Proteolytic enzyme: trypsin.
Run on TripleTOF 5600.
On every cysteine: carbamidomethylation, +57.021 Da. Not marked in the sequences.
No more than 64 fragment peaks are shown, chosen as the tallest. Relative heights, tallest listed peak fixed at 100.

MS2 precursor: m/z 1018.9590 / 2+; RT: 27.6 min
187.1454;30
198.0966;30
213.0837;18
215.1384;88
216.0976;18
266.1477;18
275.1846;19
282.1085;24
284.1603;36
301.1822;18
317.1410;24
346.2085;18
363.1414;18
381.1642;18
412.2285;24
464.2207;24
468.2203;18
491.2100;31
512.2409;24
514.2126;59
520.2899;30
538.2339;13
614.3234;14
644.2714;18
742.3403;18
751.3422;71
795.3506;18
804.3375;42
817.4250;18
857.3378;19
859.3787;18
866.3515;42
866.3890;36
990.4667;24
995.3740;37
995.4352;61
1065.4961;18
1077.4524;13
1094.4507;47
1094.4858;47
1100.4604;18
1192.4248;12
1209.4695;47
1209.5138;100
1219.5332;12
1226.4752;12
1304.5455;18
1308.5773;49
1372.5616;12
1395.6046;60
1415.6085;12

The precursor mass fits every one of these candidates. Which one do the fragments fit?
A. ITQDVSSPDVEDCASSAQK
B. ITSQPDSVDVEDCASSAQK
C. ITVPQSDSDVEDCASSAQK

Candidate B.

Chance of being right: 0.99
Annotated peaks: 346.21 y3 +AQK | 751.34 y7 | 866.35 y8 +D | 1094.49 y10 +VE | 1209.51 y11 +D | 1308.58 y12 +V | 1395.60 y13 +S | 804.34 y15^2 +PD | 215.14 b2 +IT | 1077.45 y10-17 | 795.35 y15-18^2 | 859.38 y16-18^2 | 284.16 b3-18 | 187.15 a2 | 216.10 int(SQ) | 514.21 int(PDSVD)